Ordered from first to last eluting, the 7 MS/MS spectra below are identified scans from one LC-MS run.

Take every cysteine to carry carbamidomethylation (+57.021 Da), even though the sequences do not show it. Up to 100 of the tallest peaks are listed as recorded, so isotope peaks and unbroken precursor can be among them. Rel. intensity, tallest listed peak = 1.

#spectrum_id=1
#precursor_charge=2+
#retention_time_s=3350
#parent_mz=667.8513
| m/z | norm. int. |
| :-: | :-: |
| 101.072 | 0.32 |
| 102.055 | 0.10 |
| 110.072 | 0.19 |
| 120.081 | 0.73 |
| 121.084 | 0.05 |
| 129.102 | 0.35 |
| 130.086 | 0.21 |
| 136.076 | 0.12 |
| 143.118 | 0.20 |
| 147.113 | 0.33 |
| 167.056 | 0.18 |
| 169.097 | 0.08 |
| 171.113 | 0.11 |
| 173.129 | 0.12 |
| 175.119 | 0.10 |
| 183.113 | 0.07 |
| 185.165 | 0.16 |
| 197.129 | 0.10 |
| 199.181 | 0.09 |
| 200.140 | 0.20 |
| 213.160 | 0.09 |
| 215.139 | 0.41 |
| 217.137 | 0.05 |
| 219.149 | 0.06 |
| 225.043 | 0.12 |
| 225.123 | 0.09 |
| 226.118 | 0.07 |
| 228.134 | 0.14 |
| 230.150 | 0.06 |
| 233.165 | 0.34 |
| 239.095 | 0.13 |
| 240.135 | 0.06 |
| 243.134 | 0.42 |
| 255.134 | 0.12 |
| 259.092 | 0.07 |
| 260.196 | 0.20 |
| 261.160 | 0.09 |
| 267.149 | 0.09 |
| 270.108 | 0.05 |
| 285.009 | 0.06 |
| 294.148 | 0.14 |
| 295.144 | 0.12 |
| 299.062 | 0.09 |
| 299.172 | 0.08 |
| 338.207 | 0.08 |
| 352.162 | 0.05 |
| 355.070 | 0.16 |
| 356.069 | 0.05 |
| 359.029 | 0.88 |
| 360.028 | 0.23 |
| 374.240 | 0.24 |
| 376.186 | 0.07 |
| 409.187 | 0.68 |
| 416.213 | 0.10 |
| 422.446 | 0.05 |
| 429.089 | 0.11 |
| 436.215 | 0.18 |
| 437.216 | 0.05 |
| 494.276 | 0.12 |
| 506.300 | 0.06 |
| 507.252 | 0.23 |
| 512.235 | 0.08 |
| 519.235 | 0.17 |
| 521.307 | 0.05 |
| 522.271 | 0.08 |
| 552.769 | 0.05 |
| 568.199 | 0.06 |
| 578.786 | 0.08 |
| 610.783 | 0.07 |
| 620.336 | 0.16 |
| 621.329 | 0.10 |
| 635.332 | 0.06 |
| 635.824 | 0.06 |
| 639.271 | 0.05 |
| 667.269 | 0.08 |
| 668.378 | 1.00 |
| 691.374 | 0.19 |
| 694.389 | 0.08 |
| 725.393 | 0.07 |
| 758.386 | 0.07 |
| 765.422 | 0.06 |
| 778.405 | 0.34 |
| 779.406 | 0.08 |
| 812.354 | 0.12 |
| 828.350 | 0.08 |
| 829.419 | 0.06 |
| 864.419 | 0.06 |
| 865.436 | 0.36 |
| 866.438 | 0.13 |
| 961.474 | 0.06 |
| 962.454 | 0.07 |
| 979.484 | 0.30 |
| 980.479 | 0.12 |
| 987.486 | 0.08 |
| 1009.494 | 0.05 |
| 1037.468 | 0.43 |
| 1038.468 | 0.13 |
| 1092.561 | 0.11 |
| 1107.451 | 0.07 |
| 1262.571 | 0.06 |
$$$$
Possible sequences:
* ELLNSSALASSSR, 99%
Bonds covered: 9 of 12
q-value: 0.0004
Peak identities:
m/z 175.12: y1
m/z 436.22: y4
m/z 507.25: y5
m/z 620.34: y6
m/z 691.37: y7
m/z 778.41: y8
m/z 865.44: y9
m/z 979.48: y10
m/z 1092.56: y11
m/z 243.13: b2
m/z 961.47: y10-H2O
m/z 962.45: y10-NH3
m/z 225.12: b2-H2O
m/z 338.21: b3-H2O
m/z 102.06: a1
m/z 215.14: a2
m/z 437.22: y4 iso1
m/z 779.41: y8 iso1
m/z 866.44: y9 iso1
m/z 980.48: y10 iso1

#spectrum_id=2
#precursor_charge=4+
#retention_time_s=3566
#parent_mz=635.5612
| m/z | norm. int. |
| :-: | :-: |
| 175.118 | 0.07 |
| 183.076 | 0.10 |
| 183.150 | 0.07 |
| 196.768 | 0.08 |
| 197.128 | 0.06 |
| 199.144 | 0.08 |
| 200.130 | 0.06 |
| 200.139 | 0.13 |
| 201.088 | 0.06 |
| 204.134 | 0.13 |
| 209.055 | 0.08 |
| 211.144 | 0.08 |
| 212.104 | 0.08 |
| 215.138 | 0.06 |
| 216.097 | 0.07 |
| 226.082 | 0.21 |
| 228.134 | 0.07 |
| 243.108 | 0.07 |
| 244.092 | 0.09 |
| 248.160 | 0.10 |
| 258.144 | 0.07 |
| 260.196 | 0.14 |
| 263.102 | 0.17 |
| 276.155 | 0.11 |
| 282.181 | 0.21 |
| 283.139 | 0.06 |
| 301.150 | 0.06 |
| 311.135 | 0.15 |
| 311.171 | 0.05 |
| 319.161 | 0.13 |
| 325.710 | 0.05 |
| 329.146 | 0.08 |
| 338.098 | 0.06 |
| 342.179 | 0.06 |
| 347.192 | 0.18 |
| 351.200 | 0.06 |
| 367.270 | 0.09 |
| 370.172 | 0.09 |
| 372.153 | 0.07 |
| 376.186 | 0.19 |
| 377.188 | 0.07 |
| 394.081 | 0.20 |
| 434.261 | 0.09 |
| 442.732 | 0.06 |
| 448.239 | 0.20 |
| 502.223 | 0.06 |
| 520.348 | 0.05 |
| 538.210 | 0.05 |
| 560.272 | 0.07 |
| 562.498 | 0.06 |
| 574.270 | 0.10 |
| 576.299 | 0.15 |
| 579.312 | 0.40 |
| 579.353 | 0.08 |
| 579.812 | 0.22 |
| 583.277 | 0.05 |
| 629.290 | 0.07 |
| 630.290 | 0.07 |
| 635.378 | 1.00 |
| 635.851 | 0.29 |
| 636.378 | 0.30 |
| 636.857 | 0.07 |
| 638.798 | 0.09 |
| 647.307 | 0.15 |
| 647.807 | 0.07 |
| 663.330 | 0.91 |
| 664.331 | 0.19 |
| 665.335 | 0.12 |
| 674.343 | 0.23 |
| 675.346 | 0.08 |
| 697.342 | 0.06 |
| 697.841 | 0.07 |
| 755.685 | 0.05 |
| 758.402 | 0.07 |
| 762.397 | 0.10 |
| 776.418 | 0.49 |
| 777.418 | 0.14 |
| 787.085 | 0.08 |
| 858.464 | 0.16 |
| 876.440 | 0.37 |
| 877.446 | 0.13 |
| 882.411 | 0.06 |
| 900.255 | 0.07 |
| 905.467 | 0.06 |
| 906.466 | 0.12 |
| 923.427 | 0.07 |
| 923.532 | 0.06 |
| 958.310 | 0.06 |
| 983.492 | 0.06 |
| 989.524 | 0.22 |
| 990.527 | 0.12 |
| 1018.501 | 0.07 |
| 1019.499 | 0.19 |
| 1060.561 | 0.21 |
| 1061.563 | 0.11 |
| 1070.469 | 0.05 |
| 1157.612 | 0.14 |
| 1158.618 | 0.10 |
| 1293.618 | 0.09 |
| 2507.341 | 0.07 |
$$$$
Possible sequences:
* EAQAHKEELEQVQNELSQTAEK, 99%
Bonds covered: 12 of 21
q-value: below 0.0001
Peak identities:
m/z 276.16: y2
m/z 347.19: y3
m/z 448.24: y4
m/z 576.30: y5
m/z 663.33: y6
m/z 776.42: y7
m/z 1019.50: y9
m/z 201.09: b2
m/z 329.15: b3
m/z 923.43: b8
m/z 583.28: b10^2+
m/z 647.31: b11^2+
m/z 882.41: b15^2+
m/z 258.14: y2-H2O
m/z 758.40: y7-H2O
m/z 183.08: b2-H2O
m/z 311.14: b3-H2O
m/z 1018.50: b9-H2O
m/z 574.27: b10-H2O^2+
m/z 638.80: b11-NH3^2+
m/z 301.15: a3
m/z 342.18: internal VQN
m/z 372.15: internal QNE
m/z 647.81: b11^2+ iso1
m/z 664.33: y6 iso1
m/z 665.34: y6 iso2
m/z 777.42: y7 iso1
Likely also present: IPAINVNDSVTK [z=2] - b2 211.14, y2 248.16, b3 282.18, y4 434.26, y7 762.40, y8 876.44, y9 989.52, y10 1060.56, y11 1157.61

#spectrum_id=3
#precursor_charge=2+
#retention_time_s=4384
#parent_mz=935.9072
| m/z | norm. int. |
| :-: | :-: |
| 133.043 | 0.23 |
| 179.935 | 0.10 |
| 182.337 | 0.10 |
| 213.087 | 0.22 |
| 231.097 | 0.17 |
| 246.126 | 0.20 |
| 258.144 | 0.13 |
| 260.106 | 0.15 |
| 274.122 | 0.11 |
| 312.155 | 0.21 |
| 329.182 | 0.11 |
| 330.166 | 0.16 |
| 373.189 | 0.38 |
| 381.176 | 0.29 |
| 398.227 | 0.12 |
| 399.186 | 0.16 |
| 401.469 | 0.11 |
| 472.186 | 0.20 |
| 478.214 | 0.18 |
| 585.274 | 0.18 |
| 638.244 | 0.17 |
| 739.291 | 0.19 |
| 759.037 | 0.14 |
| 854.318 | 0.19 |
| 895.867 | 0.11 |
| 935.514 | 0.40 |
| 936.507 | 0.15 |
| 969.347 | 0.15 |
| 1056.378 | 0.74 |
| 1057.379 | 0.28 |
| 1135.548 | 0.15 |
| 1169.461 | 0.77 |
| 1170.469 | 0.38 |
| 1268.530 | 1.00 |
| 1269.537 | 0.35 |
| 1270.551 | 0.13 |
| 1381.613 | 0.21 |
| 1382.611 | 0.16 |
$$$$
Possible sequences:
* ETVCIVLSDDTCSDEK, 99%
Bonds covered: 11 of 15
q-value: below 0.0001
Peak identities:
m/z 478.21: y4
m/z 638.24: y5
m/z 739.29: y6
m/z 854.32: y7
m/z 969.35: y8
m/z 1056.38: y9
m/z 1169.46: y10
m/z 1268.53: y11
m/z 1381.61: y12
m/z 231.10: b2
m/z 330.17: b3
m/z 258.14: y2-H2O
m/z 213.09: b2-H2O
m/z 312.16: b3-H2O
m/z 472.19: b4-H2O
m/z 585.27: b5-H2O
m/z 246.13: internal CI-CO
m/z 260.11: internal VC
m/z 274.12: internal CI
m/z 373.19: internal VCI
m/z 133.04: C(cam) immonium
m/z 1057.38: y9 iso1
m/z 1170.47: y10 iso1
m/z 1269.54: y11 iso1
m/z 1270.55: y11 iso2
m/z 1382.61: y12 iso1

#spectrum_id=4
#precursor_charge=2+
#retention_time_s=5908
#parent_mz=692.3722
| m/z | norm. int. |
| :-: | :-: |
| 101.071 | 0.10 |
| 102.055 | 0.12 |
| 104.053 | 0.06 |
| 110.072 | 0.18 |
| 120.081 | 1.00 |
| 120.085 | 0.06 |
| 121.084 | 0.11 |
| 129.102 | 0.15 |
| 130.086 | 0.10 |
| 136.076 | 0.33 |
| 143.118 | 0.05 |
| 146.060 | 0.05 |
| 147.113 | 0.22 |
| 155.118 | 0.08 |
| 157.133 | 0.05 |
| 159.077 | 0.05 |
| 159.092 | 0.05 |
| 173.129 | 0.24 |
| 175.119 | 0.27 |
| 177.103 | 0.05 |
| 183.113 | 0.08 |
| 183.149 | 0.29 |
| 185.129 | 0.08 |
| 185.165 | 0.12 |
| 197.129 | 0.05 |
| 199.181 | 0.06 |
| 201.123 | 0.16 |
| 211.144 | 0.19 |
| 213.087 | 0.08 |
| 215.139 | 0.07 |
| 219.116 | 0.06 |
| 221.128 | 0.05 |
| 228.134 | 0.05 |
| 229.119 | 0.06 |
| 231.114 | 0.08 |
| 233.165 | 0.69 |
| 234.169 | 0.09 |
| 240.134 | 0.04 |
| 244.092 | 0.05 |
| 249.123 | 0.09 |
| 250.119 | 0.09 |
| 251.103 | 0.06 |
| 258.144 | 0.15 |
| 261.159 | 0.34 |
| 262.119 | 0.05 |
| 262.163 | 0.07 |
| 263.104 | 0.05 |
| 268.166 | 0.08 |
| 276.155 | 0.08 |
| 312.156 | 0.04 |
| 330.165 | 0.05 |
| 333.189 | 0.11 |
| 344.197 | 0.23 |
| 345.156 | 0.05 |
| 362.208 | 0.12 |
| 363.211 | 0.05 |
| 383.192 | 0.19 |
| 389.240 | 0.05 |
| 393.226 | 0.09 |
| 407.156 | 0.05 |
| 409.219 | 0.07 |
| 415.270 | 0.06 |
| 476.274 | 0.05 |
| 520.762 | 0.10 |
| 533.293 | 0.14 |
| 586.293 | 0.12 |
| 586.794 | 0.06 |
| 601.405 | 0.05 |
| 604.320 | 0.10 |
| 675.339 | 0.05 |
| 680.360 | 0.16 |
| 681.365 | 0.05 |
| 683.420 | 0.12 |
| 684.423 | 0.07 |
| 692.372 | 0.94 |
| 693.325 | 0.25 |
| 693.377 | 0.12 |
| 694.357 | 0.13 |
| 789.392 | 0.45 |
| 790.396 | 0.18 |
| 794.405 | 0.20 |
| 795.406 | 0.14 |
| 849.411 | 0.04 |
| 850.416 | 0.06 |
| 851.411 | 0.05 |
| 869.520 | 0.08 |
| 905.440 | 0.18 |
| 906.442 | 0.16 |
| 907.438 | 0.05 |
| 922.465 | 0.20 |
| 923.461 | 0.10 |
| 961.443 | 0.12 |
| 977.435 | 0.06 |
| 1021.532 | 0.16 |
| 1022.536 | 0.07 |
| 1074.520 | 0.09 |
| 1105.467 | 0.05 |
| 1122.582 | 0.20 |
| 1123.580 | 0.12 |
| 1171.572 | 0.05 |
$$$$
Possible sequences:
* LFTVQNFGSLEK at M+1, 90%
Bonds covered: 10 of 11
Peak identities:
m/z 147.11: y1
m/z 276.16: y2
m/z 389.24: y3
m/z 476.27: y4
m/z 533.29: y5
m/z 680.36: y6
m/z 794.41: y7
m/z 922.47: y8
m/z 1021.53: y9
m/z 1122.58: y10
m/z 261.16: b2
m/z 362.21: b3
m/z 129.10: y1-H2O
m/z 130.09: y1-NH3
m/z 258.14: y2-H2O
m/z 905.44: y8-NH3
m/z 344.20: b3-H2O
m/z 233.17: a2
m/z 312.16: internal SLE-H2O
m/z 330.17: internal SLE
m/z 101.07: Q immonium
m/z 102.06: E immonium
m/z 120.08: F immonium
m/z 121.08: F immonium iso1
m/z 234.17: a2 iso1
m/z 262.16: b2 iso1
m/z 363.21: b3 iso1
m/z 681.37: y6 iso1
m/z 795.41: y7 iso1
m/z 906.44: y8-NH3 iso1
m/z 907.44: y8-NH3 iso2
m/z 923.46: y8 iso1
m/z 1022.54: y9 iso1
m/z 1123.58: y10 iso1

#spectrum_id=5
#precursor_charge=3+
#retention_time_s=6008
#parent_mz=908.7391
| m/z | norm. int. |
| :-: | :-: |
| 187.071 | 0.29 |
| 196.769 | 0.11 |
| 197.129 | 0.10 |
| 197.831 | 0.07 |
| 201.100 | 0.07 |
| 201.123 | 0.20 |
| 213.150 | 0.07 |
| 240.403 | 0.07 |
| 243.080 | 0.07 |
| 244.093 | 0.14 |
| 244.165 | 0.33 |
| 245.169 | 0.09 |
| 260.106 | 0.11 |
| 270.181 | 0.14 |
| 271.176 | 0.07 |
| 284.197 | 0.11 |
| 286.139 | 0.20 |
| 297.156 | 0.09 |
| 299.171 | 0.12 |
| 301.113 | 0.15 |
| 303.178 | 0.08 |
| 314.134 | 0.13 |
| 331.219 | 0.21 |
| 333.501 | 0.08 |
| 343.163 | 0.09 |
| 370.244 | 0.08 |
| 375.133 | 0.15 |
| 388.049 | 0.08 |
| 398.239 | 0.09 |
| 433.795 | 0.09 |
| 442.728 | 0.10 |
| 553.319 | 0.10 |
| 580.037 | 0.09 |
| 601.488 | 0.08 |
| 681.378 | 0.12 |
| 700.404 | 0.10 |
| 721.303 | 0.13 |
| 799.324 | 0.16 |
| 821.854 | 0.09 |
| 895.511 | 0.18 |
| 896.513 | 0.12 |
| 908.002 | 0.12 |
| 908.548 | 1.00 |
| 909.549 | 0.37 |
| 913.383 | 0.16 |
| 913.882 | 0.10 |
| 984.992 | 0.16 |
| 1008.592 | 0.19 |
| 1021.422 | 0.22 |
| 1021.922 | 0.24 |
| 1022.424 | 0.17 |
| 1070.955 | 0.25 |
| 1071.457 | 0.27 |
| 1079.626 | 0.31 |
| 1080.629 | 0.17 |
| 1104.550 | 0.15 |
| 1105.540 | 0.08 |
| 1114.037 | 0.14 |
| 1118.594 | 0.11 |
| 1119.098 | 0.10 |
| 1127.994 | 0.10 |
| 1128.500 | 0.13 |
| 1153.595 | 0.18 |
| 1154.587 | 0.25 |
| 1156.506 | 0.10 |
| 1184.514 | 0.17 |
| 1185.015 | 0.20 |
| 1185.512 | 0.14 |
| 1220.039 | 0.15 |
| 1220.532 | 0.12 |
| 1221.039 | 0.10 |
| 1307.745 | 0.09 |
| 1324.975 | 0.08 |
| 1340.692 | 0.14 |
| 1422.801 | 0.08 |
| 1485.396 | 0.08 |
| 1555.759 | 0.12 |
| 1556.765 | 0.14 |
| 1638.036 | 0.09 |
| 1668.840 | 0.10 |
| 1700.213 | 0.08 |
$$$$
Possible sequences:
* GEVAGGLVTDLDNCSVMAVDCDDRR, 90%
Bonds covered: 9 of 24
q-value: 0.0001
Peak identities:
m/z 331.22: y2
m/z 721.30: y5
m/z 799.32: y13^2+
m/z 913.38: y15^2+
m/z 1021.42: y17^2+
m/z 1070.96: y18^2+
m/z 1184.51: y21^2+
m/z 1220.04: y22^2+
m/z 187.07: b2
m/z 286.14: b3
m/z 270.18: internal GLV
m/z 299.17: internal AGGL
m/z 343.16: internal LDN
m/z 375.13: internal VDC
m/z 913.88: y15^2+ iso1
m/z 1021.92: y17^2+ iso1
m/z 1022.42: y17^2+ iso2
m/z 1071.46: y18^2+ iso1
m/z 1185.02: y21^2+ iso1
m/z 1185.51: y21^2+ iso2
m/z 1220.53: y22^2+ iso1
m/z 1221.04: y22^2+ iso2

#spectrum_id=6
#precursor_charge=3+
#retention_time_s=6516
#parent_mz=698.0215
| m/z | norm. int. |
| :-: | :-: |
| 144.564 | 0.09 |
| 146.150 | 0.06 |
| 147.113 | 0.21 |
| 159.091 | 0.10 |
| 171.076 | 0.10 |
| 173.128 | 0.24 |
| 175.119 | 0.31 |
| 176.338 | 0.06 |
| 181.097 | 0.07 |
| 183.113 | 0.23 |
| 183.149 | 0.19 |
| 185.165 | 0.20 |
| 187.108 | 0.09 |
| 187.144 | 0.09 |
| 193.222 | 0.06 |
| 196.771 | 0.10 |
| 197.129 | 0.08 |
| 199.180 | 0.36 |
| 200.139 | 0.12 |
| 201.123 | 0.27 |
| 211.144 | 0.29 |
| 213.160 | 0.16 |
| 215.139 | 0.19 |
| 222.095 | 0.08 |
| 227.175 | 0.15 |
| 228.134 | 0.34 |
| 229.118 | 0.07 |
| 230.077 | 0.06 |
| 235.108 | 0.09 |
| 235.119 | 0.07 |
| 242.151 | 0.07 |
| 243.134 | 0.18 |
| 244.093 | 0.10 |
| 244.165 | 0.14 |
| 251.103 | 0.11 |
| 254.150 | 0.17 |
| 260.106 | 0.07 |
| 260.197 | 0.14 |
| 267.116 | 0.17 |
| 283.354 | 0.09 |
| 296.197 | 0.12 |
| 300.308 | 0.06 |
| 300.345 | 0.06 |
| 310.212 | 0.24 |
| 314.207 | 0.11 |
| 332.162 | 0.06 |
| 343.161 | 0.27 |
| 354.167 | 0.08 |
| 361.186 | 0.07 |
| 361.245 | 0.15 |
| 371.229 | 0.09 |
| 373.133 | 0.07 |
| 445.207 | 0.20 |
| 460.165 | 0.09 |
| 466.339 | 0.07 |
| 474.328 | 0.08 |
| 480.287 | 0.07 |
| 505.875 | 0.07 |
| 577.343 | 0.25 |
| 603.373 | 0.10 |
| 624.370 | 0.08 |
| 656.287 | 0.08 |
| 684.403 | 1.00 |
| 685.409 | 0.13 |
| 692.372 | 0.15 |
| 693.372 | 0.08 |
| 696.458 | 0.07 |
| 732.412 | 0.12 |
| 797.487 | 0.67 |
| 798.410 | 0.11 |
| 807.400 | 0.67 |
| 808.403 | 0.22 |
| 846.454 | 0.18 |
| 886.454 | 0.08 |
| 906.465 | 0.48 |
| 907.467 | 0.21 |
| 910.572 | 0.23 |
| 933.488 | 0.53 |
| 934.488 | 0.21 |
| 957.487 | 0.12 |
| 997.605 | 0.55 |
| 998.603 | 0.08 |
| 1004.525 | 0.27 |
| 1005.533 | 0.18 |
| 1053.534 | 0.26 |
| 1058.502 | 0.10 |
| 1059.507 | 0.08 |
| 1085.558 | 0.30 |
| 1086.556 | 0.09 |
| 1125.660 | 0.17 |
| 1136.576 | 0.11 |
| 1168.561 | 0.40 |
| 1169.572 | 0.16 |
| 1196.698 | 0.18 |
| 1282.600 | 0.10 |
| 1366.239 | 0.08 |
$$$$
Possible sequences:
* LLSLTNEDAMASNEELTIK, 99%
Bonds covered: 13 of 18
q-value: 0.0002
Peak identities:
m/z 147.11: y1
m/z 260.20: y2
m/z 361.25: y3
m/z 474.33: y4
m/z 603.37: y5
m/z 732.41: y6
m/z 846.45: y7
m/z 933.49: y8
m/z 1004.53: y9
m/z 227.18: b2
m/z 314.21: b3
m/z 886.45: b8
m/z 957.49: b9
m/z 296.20: b3-H2O
m/z 624.37: b6-H2O
m/z 199.18: a2
m/z 934.49: y8 iso1
m/z 1005.53: y9 iso1

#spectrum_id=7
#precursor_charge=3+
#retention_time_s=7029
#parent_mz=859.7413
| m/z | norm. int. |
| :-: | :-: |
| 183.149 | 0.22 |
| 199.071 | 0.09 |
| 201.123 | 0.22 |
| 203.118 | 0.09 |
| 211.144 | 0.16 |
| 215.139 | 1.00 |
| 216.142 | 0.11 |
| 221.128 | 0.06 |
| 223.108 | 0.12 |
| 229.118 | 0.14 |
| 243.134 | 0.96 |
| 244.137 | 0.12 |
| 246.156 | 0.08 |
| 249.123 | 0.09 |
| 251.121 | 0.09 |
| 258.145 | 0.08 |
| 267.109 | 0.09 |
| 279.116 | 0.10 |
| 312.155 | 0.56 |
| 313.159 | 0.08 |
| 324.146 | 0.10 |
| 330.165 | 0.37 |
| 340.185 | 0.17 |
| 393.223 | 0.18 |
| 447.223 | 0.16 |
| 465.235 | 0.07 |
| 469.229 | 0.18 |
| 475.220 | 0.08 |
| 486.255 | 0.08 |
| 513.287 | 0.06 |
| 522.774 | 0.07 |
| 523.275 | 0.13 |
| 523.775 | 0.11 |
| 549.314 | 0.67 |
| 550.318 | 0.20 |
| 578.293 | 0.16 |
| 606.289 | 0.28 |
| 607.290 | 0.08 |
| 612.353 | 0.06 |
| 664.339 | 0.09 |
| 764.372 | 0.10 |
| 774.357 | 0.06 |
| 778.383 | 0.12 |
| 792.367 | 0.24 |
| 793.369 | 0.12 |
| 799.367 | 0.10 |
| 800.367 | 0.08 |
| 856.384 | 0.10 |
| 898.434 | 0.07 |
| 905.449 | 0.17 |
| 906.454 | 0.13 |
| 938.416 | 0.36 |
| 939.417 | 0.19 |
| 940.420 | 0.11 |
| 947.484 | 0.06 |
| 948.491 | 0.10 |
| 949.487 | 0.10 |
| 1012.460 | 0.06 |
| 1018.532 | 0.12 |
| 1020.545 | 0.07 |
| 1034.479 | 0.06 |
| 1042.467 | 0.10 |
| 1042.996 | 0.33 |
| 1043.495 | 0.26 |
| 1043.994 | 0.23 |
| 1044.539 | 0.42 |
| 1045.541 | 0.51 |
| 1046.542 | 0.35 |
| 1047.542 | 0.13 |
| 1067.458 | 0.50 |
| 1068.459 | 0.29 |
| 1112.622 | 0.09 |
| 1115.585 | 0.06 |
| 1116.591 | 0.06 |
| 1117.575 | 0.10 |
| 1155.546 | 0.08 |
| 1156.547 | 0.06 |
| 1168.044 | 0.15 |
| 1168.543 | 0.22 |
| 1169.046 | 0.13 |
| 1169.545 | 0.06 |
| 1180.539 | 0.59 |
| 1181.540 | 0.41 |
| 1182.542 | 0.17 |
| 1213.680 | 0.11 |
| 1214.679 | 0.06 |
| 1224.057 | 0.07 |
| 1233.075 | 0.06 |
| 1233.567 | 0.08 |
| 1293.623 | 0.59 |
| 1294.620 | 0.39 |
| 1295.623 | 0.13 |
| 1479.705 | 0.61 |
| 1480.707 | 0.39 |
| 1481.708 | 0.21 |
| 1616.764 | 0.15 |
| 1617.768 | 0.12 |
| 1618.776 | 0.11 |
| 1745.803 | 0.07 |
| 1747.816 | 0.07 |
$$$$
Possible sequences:
* IESYPIEEHWIIECNDGVFAR, 99%
Bonds covered: 15 of 20
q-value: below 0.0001
Peak identities:
m/z 246.16: y2
m/z 393.22: y3
m/z 549.31: y5
m/z 664.34: y6
m/z 778.38: y7
m/z 938.42: y8
m/z 1067.46: y9
m/z 1180.54: y10
m/z 1293.62: y11
m/z 1479.71: y12
m/z 1616.76: y13
m/z 1745.80: y14
m/z 1043.00: y17^2+
m/z 1168.04: y19^2+
m/z 243.13: b2
m/z 330.17: b3
m/z 1224.06: y20-NH3^2+
m/z 312.16: b3-H2O
m/z 475.22: b4-H2O
m/z 215.14: a2
m/z 183.15: internal PI-CO
m/z 211.14: internal PI
m/z 267.11: internal EH
m/z 324.15: internal HW
m/z 340.19: internal PIE
m/z 469.23: internal PIEE
m/z 550.32: internal HWII
m/z 606.29: internal PIEEH
m/z 792.37: internal PIEEHW
m/z 216.14: a2 iso1
m/z 244.14: b2 iso1
m/z 313.16: b3-H2O iso1
m/z 607.29: internal PIEEH iso1
m/z 793.37: internal PIEEHW iso1
m/z 939.42: y8 iso1
m/z 940.42: y8 iso2
m/z 1043.50: y17^2+ iso1
m/z 1043.99: y17^2+ iso2
m/z 1068.46: y9 iso1
m/z 1168.54: y19^2+ iso1
m/z 1169.05: y19^2+ iso2
m/z 1169.55: y19^2+ iso3
m/z 1181.54: y10 iso1
m/z 1182.54: y10 iso2
m/z 1294.62: y11 iso1
m/z 1295.62: y11 iso2
m/z 1480.71: y12 iso1
m/z 1481.71: y12 iso2
m/z 1617.77: y13 iso1
m/z 1618.78: y13 iso2

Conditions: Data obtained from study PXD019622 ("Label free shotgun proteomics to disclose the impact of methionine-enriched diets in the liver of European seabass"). Organism: Dicentrarchus labrax. Sample details: material: liver; time: 85 days of feeding. The enzyme used for digestion was trypsin. MS/MS acquired on Q Exactive.